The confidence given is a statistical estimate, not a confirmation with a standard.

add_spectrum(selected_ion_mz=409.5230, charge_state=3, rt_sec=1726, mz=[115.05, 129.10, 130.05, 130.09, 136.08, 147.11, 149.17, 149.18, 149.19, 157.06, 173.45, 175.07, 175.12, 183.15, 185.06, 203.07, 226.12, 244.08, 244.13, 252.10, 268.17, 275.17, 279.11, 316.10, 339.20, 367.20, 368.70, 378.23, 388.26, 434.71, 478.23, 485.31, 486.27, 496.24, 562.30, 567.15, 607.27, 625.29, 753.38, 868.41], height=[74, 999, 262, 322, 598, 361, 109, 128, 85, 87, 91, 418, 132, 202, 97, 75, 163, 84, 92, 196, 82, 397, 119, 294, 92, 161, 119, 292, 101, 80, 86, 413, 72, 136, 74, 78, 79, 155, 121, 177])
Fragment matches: y1 at 147.11, y3 at 367.20, y4 at 496.24, y5 at 625.29, y6 at 753.38, y7 at 868.41, y7 2+ at 434.71, b2 at 203.07, y1-H2O at 129.10, y1-NH3 at 130.09, y4-H2O at 478.23, y5-H2O at 607.27, b2-H2O at 185.06, a2 at 175.07, int. SGV-H2O at 226.12, int. SGV at 244.13, immonium Y at 136.08
Putative peptide: DSGVDKEEGYK, almost certain
Mods: none; Chemical formula: C51H79N13O22; Monoisotopic mass: 1225.5463 Da; Mass error: +0.7 ppm; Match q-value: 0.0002; Protein match: Phosphoribosylformylglycinamidine cyclo-ligase (purM, Q8REV3); Position in protein: 7-17; Taxon: Fusobacterium nucleatum; Neutral mass: 1225.547 Da; Order not fixed by the main ion series: D1-S2, G3-V4, G9-Y10

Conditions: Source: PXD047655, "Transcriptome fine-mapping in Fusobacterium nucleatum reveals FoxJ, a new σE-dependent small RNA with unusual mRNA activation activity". Sample source (organism): Fusobacterium nucleatum subsp. nucleatum ATCC 23726. Experimental condition: strain: ATCC 23726; material: cells; genome: NZ_CP028109.1. Protease used: trypsin. Instrument = Orbitrap Fusion; fragmentation = HCD.